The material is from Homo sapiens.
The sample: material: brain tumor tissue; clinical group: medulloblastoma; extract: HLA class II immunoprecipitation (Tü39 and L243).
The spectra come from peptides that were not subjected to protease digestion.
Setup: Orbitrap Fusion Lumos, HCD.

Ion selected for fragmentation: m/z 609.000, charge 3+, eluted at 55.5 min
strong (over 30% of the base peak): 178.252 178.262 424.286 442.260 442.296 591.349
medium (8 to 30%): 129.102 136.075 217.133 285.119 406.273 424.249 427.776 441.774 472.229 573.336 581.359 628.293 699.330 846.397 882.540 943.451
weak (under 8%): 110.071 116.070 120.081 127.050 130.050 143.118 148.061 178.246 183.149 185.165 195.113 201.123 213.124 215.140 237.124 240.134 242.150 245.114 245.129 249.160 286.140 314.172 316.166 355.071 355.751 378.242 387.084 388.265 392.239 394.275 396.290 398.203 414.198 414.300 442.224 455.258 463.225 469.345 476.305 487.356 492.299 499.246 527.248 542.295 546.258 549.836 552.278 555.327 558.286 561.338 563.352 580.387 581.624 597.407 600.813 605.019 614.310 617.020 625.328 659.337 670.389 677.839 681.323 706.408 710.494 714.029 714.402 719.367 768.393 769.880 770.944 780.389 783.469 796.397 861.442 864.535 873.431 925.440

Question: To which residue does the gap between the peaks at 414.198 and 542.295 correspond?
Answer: A residue mass of 128.095, that of lysine (K), matches the observed gap of 128.097.

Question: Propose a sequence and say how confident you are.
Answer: GDLQKKLVPFATELHE
Posterior probability: 0.99

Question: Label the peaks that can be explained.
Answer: 110.071 -> H immonium, 120.081 -> F immonium, 130.050 -> y1-18, 148.061 -> y1, 285.119 -> y2, 286.140 -> b3, 316.166 -> internal-PFA, 392.239 -> b7^2, 398.203 -> y3, 414.198 -> b4, 441.774 -> b8^2, 463.225 -> y8-18^2, 472.229 -> y8^2, 527.248 -> y4, 542.295 -> b5, 546.258 -> internal-PFATE, 555.327 -> b10-17^2, 628.293 -> y5, 659.337 -> internal-PFATEL, 670.389 -> b6, 681.323 -> y6-18, 699.330 -> y6, 706.408 -> y12^2, 714.402 -> b13^2, 770.944 -> b14^2, 783.469 -> b7, 846.397 -> y7, 864.535 -> b8-18, 882.540 -> b8, 925.440 -> y8-18, 943.451 -> y8

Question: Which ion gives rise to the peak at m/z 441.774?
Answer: The ion at m/z 441.774 is b8^2, corresponding to the first 8 residues (GDLQKKLV), charge 2+.

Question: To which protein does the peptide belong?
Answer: Apolipoprotein A-IV (APOA4, P06727), residues 74 to 89.

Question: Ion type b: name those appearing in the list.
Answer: b3, b4, b5, b6, b7, b8, b13 and b14.